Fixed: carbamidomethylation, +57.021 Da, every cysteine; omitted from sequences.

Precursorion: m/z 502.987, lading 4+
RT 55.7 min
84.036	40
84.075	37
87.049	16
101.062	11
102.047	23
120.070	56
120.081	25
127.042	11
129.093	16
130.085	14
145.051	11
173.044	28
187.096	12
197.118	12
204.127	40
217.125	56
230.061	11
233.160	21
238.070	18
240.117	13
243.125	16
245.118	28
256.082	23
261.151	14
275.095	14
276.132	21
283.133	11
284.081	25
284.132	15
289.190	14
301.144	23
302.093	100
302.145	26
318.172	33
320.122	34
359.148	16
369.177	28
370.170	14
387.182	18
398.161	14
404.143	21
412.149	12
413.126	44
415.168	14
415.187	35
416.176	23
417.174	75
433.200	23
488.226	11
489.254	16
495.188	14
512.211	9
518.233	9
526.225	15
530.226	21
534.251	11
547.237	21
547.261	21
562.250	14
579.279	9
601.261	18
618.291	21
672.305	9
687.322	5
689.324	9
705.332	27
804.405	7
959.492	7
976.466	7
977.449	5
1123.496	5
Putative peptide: N[+0.9840]GELFQVPFGDVSANDNGK - 0.95
Calculated mass: 2007.9174 Da; Explained intensity: 45%; Bond coverage: 12 of 18; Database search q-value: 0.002; Stretches of unproven order: N1-E3, Q6-P8, G10-D11, G18-K19
Fragment annotation:
- 204.127: y2
- 318.172: y3
- 433.200: y4
- 547.237: y5
- 618.291: y6
- 705.332: y7
- 804.405: y8
- 976.466: y10
- 1123.496: y11
- 302.093: b3
- 415.187: b4
- 562.250: b5
- 130.085: y1-NH3
- 301.144: y3-NH3
- 416.176: y4-NH3
- 530.226: y5-NH3
- 601.261: y6-NH3
- 687.322: y7-H2O
- 284.081: b3-H2O
- 398.161: b4-NH3
- 672.305: b6-H2O
- 387.182: a4
- 534.251: a5
- 302.145: int(PFG)
- 320.122: int(FGD)
- 417.174: int(PFGD)
- 120.081: immonium F

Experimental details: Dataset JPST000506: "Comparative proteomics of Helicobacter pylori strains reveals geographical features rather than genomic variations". Sample details: organism: Helicobacter pylori. The protein sample was treated with trypsin for digestion.